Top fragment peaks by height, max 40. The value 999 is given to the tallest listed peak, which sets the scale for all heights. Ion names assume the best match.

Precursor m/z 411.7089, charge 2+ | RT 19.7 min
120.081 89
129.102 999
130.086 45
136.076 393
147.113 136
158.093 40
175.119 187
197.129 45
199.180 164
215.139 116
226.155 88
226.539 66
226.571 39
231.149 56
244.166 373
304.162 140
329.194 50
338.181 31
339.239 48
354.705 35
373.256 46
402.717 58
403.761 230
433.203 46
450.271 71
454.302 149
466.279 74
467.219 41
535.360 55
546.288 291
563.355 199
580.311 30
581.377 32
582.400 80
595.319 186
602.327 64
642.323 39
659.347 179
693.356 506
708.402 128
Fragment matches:
y1 +R: 175.12
y3 +VV: 373.26
y5 +ND: 602.33
y6 +G: 659.35
y1-NH3: 158.09
y6-NH3: 642.32
immonium Y: 136.08
ID: YGNDVVR, 0.98
Molecular formula: C35H55N11O12
Calculated monoisotopic mass: 821.4032 Da
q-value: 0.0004
Organism: Fervidobacterium pennivorans
Order not fixed by the main ion series: N3-D4

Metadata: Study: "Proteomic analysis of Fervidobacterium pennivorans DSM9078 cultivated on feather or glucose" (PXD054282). Sample: Fervidobacterium pennivorans DSM 9078. Cleavage enzyme: trypsin. Tandem mass spectra were obtained on Orbitrap Exploris 480.